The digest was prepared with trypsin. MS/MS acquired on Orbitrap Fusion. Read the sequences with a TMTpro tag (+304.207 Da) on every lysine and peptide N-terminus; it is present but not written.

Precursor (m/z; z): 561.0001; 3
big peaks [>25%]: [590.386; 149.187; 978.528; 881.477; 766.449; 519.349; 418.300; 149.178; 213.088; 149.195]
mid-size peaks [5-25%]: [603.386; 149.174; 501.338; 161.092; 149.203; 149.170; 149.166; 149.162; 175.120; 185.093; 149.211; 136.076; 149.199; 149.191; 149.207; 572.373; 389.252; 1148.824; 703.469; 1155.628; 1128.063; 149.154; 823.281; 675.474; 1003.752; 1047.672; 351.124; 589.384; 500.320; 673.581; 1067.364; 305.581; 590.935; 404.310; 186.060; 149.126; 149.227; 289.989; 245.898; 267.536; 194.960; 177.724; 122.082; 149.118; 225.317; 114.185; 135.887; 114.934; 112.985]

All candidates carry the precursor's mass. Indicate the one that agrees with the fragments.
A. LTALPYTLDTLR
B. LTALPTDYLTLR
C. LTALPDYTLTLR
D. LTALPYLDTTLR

The answer is C.

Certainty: near certain, 99%
Marked peaks: 136.076 (immonium Y); 175.120 (y1); 185.093 (int. PD-CO); 213.088 (int. PD); 389.252 (y3); 418.300 (b1); 501.338 (b2-H2O); 519.349 (b2); 572.373 (b3-H2O); 590.386 (b3); 603.386 (y5); 675.474 (a4); 703.469 (b4); 766.449 (y6); 881.477 (y7); 978.528 (y8)